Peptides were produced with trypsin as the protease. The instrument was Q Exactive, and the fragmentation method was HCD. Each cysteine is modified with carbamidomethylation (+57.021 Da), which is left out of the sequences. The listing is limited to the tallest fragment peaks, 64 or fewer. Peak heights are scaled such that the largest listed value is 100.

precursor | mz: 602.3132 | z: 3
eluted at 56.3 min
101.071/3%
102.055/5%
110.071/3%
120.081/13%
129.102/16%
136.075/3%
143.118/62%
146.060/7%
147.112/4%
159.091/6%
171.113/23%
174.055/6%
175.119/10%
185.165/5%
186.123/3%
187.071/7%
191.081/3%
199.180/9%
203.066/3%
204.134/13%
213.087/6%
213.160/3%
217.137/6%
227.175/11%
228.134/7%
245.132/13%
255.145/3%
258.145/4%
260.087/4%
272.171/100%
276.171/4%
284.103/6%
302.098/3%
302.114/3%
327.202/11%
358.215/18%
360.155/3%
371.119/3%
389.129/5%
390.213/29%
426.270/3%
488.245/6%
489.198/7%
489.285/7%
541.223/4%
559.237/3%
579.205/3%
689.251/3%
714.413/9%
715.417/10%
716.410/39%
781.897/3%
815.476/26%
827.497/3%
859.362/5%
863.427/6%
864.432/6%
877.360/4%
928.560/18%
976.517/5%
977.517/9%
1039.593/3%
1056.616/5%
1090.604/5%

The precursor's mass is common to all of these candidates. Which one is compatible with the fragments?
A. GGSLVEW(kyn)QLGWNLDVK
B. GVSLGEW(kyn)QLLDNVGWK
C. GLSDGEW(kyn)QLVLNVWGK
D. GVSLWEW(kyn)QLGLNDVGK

C, peptide GLSDGEW(kyn)QLVLNVWGK. b and y ion matches: 1 for A, 3 for B, 12 for C and 3 for D.

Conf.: strong
Marked peaks:
101.071  Imm-Q
102.055  Imm-E
129.102  y(1)-H2O
143.118  a(2)
147.112  y(1)
159.091  Imm-W
171.113  b(2)
186.123  y(2)-H2O
204.134  y(2)
258.145  b(3)
260.087  internal SDG
302.098  internal DGE
327.202  internal VLN
389.129  internal SDGE
390.213  y(3)
426.270  internal VLNV
489.285  y(4)
541.223  b(6)-H2O
559.237  b(6)
716.410  y(6)
815.476  y(7)
859.362  b(8)-H2O
877.360  b(8)
928.560  y(8)
1039.593  y(9)-NH3
1056.616  y(9)